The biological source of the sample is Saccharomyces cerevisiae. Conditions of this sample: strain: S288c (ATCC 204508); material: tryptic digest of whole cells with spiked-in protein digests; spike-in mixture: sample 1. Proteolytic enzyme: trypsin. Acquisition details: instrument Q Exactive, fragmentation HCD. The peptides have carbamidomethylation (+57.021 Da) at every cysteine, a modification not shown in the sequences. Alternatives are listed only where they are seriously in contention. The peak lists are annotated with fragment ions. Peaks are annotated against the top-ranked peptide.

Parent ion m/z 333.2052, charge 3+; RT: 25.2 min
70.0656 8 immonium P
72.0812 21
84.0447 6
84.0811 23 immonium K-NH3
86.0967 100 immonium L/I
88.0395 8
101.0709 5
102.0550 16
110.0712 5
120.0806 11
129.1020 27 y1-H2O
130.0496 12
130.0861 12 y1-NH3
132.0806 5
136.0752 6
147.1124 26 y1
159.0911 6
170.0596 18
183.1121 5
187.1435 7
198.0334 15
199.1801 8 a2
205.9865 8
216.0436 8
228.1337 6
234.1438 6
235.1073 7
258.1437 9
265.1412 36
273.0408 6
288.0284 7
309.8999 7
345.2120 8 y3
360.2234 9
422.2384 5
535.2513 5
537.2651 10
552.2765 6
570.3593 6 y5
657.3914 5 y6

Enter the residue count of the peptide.
Residues: 9.

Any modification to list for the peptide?
No.

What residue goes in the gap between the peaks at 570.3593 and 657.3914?
The two peaks differ by 87.0321; this matches serine (S), residue mass 87.0320.

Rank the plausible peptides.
{"LLNSPKPTK": 0.99}